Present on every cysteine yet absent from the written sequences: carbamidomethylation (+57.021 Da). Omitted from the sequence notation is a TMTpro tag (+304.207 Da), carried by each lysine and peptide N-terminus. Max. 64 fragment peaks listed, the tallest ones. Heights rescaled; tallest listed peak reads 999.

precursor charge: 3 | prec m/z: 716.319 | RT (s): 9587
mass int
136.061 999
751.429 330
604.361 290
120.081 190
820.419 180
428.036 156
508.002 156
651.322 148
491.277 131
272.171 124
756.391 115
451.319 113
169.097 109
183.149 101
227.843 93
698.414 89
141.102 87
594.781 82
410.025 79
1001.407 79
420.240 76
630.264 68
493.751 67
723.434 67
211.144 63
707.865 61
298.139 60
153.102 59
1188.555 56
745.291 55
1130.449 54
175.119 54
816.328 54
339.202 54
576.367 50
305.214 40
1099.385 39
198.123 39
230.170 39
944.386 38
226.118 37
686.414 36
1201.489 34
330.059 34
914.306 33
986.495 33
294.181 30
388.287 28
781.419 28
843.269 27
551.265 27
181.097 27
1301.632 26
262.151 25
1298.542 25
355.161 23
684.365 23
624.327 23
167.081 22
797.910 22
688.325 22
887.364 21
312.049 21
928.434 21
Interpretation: DALFPAEGGAADCES(+79.97)PR
Match probability: 0.99
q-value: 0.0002
Protein match: WASP homolog-associated protein with actin, membranes and microtubules (WHAMM, Q8TF30)
Protein positions: 167-183
Organism: Homo sapiens
Assignments:
immonium F: 120.081
y1+: 175.119
y2+: 272.171
internal-PAE: 298.139
cleaved tag: 305.214
internal-PAEG: 355.161
b1+: 420.240
b2+: 491.277
a3+: 576.367
b3+: 604.361
y5-H3PO4+: 630.264
a4+: 723.434
y6-H3PO4+: 745.291
b4+: 751.429
y7-H3PO4+: 816.328
y6+: 843.269
y8-H3PO4+: 887.364
y7+: 914.306
y9-H3PO4+: 944.386
y10-H3PO4+: 1001.407
y10+: 1099.385
y11-H3PO4+: 1130.449
y12-H3PO4+: 1201.489
y13-H3PO4+: 1298.542

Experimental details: The sample under study is from Homo sapiens. The sample: method: TMTpro 18-plex, Orbitrap HCD MS2. The protease here was trypsin. Fragmentation mode: HCD.